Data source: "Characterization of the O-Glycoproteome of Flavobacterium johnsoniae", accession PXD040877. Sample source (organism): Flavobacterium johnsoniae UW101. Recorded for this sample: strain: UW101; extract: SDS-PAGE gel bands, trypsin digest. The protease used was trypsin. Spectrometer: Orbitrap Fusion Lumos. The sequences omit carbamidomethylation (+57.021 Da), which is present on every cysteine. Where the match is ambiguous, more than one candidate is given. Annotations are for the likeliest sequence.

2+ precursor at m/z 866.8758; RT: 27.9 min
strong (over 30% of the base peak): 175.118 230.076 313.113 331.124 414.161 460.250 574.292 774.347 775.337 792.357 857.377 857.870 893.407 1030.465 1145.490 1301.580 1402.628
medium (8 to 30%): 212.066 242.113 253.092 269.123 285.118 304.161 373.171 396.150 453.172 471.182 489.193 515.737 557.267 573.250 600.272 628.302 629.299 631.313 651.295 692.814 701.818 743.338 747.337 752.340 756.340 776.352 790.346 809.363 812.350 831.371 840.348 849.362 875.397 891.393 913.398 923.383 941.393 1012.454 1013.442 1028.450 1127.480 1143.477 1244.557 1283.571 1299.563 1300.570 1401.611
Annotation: 175.118 y1 +R, 304.161 y2 +E, 460.250 y4 +GV, 574.292 y5 +N, 792.357 y6 +W[+31.9898], 893.407 y7 +T, 1030.465 y8 +H, 515.737 y8(2+), 1145.490 y9 +D, 573.250 y9(2+), 1244.557 y10 +V, 1301.580 y11 +G, 651.295 y11(2+), 1402.628 y12 +T, 701.818 y12(2+), 752.340 y13(2+) +T, 809.363 y14(2+) +N, 230.076 b2 +DN, 331.124 b3 +T, 489.193 b5 +TG, 840.348 b8 +VDH, 941.393 b9 +T, 557.267 y5-17, 774.347 y6-18, 775.337 y6-17, 875.397 y7-18, 1012.454 y8-18, 1013.442 y8-17, 1127.480 y9-18, 1283.571 y11-18, 692.814 y12-18(2+), 743.338 y13-18(2+), 212.066 b2-18, 313.113 b3-18, 414.161 b4-18, 471.182 b5-18, 923.383 b9-18, 812.350 a8, 913.398 a9, 857.870 p-18(2+), 253.092 int DH, 373.171 int TGVD
Match: DNTTGVDHTW[+31.9898]NGVER, probability 0.90
Calculated mass: 1731.7449 Da
Mass error: -4.5 ppm
Bonds covered: 13 of 14
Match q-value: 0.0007
Source protein: TonB-dependent receptor (Fjoh_1260, A5FKG9)
Protein positions: 516-530
Residues the ladder does not order: G12-V13